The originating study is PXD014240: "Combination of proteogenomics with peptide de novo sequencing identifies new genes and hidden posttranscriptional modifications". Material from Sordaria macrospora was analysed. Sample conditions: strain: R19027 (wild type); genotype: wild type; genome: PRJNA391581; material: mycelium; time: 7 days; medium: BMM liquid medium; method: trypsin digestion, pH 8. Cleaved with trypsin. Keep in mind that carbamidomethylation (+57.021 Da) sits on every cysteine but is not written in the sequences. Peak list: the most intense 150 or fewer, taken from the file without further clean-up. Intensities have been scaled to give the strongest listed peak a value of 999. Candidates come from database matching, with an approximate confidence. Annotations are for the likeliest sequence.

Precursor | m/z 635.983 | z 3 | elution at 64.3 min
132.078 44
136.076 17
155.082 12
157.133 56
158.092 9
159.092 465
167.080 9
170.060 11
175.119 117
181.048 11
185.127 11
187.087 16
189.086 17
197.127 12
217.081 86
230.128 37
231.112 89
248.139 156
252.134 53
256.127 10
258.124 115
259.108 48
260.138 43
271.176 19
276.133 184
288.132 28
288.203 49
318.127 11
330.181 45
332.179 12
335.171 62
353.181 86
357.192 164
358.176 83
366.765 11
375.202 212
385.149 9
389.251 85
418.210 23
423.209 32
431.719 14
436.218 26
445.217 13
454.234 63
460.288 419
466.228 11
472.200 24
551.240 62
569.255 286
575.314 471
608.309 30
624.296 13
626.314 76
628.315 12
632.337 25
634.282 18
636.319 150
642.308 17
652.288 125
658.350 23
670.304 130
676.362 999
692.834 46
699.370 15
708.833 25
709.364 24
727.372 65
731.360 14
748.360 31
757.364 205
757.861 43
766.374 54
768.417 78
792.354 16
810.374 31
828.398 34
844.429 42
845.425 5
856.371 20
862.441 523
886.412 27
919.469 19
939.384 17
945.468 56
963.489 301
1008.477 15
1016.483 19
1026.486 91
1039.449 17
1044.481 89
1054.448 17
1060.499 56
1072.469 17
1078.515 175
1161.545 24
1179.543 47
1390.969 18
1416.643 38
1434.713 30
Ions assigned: 175.119 = y1 +R, 288.203 = y2 +L, 389.251 = y3 +T, 460.288 = y4 +A, 575.314 = y5 +D, 676.362 = y6 +T, 862.441 = y7 +W, 431.719 = y7²⁺, 963.489 = y8 +T, 1078.515 = y9 +D, 766.374 = y14²⁺, 276.133 = b2 +QF, 375.202 = b3 +V, 727.372 = b7, 158.092 = y1-NH3, 271.176 = y2-NH3, 658.350 = y6-H2O, 844.429 = y7-H2O, 423.209 = y7-NH3²⁺, 945.468 = y8-H2O, 1060.499 = y9-H2O, 1161.545 = y10-H2O, 708.833 = y13-H2O²⁺, 757.364 = y14-H2O²⁺, 258.124 = b2-H2O, 259.108 = b2-NH3, 357.192 = b3-H2O, 358.176 = b3-NH3, 709.364 = b7-H2O, 1026.486 = b10-H2O, 248.139 = a2, 155.082 = internal PG, 189.086 = internal TD-CO, 197.127 = internal VP, 217.081 = internal TD, 252.134 = internal PPG, 256.127 = internal PGT, 260.138 = internal TW-CO, 288.132 = internal TW, 318.127 = internal TTD, 353.181 = internal PPGT, 472.200 = internal PGTTD, 569.255 = internal PPGTTD, 159.092 = immonium W, 757.861 = y14-H2O²⁺ isotope
Sequence: QFVPPGTTDTWTDATLR - 99%
Molecular formula: C85H128N22O28
From protein: Mannose-6-phosphate isomerase (SMACR_09165, A0A8S8ZWY9)
Species: Sordaria macrospora
Measured neutral mass: 1904.927 Da
Order taken from the database: Q1-F2, P4-T7